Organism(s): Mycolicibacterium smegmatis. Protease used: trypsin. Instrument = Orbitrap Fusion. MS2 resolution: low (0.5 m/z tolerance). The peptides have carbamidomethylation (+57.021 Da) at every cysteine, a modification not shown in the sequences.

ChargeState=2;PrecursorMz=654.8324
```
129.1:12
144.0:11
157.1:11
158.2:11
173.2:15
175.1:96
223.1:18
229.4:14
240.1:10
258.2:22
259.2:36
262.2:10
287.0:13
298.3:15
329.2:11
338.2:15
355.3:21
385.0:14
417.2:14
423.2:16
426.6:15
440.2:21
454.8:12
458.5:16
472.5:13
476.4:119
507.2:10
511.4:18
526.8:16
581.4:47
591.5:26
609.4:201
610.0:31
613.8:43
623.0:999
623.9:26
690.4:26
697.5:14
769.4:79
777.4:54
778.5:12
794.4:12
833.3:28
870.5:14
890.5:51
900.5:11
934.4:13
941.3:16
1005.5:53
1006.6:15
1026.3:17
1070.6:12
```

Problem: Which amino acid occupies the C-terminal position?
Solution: Arginine, written R.

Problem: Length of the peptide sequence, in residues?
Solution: Number of residues: 11.

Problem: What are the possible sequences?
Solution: M[Oxidation]RDISVDTVTR
Posterior probability: 99%
Other possibilities: none

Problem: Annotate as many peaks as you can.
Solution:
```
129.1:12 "unknown"
144.0:11 "unknown"
157.1:11 "unknown"
158.2:11 "unknown"
173.2:15 "unknown"
175.1:96 "y(1)"
223.1:18 "unknown"
229.4:14 "unknown"
240.1:10 "unknown"
258.2:22 "y(2)-H2O"
259.2:36 "y(2)-NH3"
262.2:10 "unknown"
287.0:13 "unknown"
298.3:15 "unknown"
329.2:11 "unknown"
338.2:15 "unknown"
355.3:21 "unknown"
385.0:14 "unknown"
417.2:14 "unknown"
423.2:16 "unknown"
426.6:15 "unknown"
440.2:21 "unknown"
454.8:12 "unknown"
458.5:16 "unknown"
472.5:13 "unknown"
476.4:119 "y(4)"
507.2:10 "unknown"
511.4:18 "unknown"
526.8:16 "unknown"
581.4:47 "y(10)++"
591.5:26 "unknown"
609.4:201 "unknown"
610.0:31 "unknown"
613.8:43 "unknown"
623.0:999 "unknown"
623.9:26 "unknown"
690.4:26 "unknown"
697.5:14 "unknown"
769.4:79 "unknown"
777.4:54 "y(7)"
778.5:12 "y(7) 13C"
794.4:12 "unknown"
833.3:28 "b(7)"
870.5:14 "unknown"
890.5:51 "y(8)"
900.5:11 "unknown"
934.4:13 "unknown"
941.3:16 "unknown"
1005.5:53 "unknown"
1006.6:15 "unknown"
1026.3:17 "unknown"
1070.6:12 "unknown"
```